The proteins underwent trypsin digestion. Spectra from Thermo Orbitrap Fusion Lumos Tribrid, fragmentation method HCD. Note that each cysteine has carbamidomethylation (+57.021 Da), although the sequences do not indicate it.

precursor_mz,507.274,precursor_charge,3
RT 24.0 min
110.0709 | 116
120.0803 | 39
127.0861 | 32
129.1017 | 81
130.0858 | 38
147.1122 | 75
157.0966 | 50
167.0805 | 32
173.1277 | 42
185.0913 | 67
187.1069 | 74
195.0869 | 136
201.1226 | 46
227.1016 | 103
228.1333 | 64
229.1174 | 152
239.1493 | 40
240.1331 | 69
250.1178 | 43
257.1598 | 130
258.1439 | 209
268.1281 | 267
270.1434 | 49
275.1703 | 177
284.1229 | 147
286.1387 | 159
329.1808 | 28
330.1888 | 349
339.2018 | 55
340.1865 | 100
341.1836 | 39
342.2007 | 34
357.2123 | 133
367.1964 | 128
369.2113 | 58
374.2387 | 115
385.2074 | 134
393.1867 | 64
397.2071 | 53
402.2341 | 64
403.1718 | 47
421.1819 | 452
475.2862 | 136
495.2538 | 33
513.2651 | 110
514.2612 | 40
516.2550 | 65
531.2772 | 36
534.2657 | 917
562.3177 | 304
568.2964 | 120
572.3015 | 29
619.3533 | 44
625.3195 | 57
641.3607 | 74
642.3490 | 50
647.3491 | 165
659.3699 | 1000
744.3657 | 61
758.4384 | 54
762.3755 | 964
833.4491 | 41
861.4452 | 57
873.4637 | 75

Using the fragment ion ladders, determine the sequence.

Precursor m/z 507.274, charge 3+, neutral mass 1518.800 Da.

From the C-terminus, the y series, with water plus one proton (19.018) as its origin:
y1 147.1122: +128.0944 = K
y2 275.1703: +128.0581 = Q
y3 374.2387: +99.0684 = V
y4 475.2862: +101.0475 = T
y5 562.3177: +87.0315 = S
y6 659.3699: +97.0522 = P
y7 758.4384: +99.0685 = V
y8 873.4637: +115.0253 = D
Last y ion to whole peptide (MH+): 646.34 = a gap that this step does not resolve

With a proton (1.007) as the starting point, the b ladder from the N-terminus reads:
b2 195.0869: +194.0796 = a gap that fits G + H (order open)
b4 421.1819: +226.0950 = a gap that fits E + P (order open)
b5 534.2657: +113.0838 = L/I
b6 647.3491: +113.0834 = L/I
b7 762.3755: +115.0264 = D
b8 861.4452: +99.0697 = V

Partial sequence: (194.0796 Da)(226.0950 Da)LLDVPSTVQK. Read L as L or I.

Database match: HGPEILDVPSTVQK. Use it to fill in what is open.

194.0796 = HG (calculated 194.080)
226.0950 = PE (calculated 226.095)
The whole peptide comes to 1518.804 Da, against 1518.800 measured.

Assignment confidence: high
Explained peaks:
y6: 659.3699
b7: 762.3755
b5: 534.2657
b4: 421.1819
y6²⁺: 330.1888
y5: 562.3177
PST-H2O internal: 268.1281
y2-NH3: 258.1439
y2: 275.1703
b6: 647.3491
PST internal: 286.1387
LD internal: 229.1174
GPE internal: 284.1229
b2: 195.0869
y4: 475.2862
VPST internal: 385.2074
y3-NH3: 357.2123
y2-H2O: 257.1598
PEILD internal: 568.2964
Imm-H: 110.0709
y3: 374.2387
PSTVQ internal: 513.2651
PE internal: 227.1016
PEI internal: 340.1865
y1-H2O: 129.1017
y8: 873.4637
y1: 147.1122
y6-H2O: 641.3607
PS internal: 185.0913
b5-H2O: 516.2550
VQ internal: 228.1333
a4: 393.1867
b7-H2O: 744.3657
b8: 861.4452
y7: 758.4384
GPEI internal: 397.2071
PS-CO internal: 157.0966
y6-NH3: 642.3490
b4-H2O: 403.1718
TV internal: 201.1226
a6: 619.3533
TV-CO internal: 173.1277
a8: 833.4491
b10-H2O²⁺: 514.2612
y1-NH3: 130.0858
ILD internal: 342.2007
PS-H2O internal: 167.0805
TVQ internal: 329.1808